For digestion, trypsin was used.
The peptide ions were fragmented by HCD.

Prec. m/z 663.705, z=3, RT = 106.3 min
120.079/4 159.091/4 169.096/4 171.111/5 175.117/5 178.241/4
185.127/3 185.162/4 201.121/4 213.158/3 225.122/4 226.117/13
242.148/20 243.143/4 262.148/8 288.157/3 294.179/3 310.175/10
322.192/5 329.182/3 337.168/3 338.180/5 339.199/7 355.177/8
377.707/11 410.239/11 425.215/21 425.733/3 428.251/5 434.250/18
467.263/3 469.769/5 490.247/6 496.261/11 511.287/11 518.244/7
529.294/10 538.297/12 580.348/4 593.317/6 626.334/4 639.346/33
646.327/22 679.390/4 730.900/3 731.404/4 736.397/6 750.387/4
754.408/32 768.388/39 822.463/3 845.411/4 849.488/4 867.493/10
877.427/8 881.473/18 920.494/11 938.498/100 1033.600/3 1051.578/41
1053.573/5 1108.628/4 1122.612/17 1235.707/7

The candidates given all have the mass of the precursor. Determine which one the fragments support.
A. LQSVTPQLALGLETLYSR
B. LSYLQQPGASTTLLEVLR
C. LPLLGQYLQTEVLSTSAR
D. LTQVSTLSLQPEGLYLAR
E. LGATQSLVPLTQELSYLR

Best fit: A

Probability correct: 99%
Peak annotations: y8 (938.498); y9 (1051.578); y6 (768.388); y5 (639.346); b7 (754.408); y3 (425.215); b2 (242.148); y7 (881.473); y10 (1122.612); int PQ (226.117); y4 (538.297); y8-H2O (920.494); b5-H2O (511.287); b4-H2O (410.239); b5 (529.294); b8 (867.493); y2 (262.148); y11 (1235.707); b7-H2O (736.397); int LG (171.111); y1 (175.117); b4 (428.251); int PQLALG (580.348); b11 (1108.628); int VT (201.121); b8-H2O (849.488); y6-H2O (750.387); b2-NH3 (225.122); y13++ M+1 (731.404); y13++ (730.900); int LA (185.127); b3 (329.182); y15-NH3++ (822.463); int SVT (288.157); b10-H2O (1033.600)